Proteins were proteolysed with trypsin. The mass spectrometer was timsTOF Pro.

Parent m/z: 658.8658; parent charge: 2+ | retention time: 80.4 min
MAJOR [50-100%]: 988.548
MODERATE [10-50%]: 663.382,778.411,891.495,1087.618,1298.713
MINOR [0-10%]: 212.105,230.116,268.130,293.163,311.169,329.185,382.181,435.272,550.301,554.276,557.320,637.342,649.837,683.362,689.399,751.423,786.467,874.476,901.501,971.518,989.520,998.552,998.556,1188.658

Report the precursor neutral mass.
Neutral mass = 2 × (m/z − 1.00728) = 1315.717 Da.

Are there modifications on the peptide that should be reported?
No, nothing to report.

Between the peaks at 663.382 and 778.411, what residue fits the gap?
gap=115.029; residue=aspartate (D); residue mass=115.027

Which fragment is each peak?
435.272 (y3 +FLR) | 550.301 (y4 +D) | 663.382 (y5 +L) | 778.411 (y6 +D) | 891.495 (y7 +L) | 988.548 (y8 +P) | 1087.618 (y9 +V) | 1188.658 (y10 +T) | 230.116 (b2 +QT) | 329.185 (b3 +V) | 874.476 (y7-NH3) | 971.518 (y8-NH3) | 212.105 (b2-H2O) | 311.169 (b3-H2O)

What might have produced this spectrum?
1. QTVPLDLDFLR	firm, 99%

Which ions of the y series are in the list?
y3, y4, y5, y6, y7, y8, y9 and y10.

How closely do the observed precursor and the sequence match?
Theory gives m/z 658.8641; the error is then +2.6 ppm.

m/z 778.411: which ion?
m/z 778.411, ion y6, the last 6 residues (DLDFLR), charge 1+.